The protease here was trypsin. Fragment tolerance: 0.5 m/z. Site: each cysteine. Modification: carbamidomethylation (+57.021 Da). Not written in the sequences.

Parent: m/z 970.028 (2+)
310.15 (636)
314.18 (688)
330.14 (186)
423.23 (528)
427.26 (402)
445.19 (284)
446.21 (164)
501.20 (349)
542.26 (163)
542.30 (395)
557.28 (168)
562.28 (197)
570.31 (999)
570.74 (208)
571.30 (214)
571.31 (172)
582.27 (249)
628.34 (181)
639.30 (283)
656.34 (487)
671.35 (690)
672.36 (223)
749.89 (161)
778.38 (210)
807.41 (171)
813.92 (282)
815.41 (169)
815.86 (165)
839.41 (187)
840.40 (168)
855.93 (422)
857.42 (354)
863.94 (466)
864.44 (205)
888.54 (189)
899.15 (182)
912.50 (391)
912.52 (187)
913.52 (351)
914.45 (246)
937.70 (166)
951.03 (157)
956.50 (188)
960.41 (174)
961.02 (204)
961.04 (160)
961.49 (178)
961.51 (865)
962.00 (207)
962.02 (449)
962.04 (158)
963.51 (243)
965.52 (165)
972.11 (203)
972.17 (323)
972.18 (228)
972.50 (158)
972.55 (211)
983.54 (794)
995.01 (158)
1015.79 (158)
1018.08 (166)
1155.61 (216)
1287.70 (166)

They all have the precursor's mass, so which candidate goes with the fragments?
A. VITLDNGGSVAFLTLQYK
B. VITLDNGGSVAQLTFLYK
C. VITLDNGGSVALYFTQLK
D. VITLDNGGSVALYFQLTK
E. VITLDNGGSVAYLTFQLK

Best fit: B

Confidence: confident
Labelled peaks: y2+ 310.15, b3+ 314.18, y3+ 423.23, b4+ 427.26, b5+ 542.30, y4+ 570.31, a6+ 628.34, b6-NH3+ 639.30, b6+ 656.34, y5+ 671.35, y5+ iso1 672.36, b9-H2O+ 839.41, b9+ 857.42, y16++ 863.94, y7+ 912.50, b10+ 956.50, prec-H2O++ 961.02, prec-NH3++ 962.02, y8-H2O+ 965.52, y8+ 983.54, b12+ 1155.61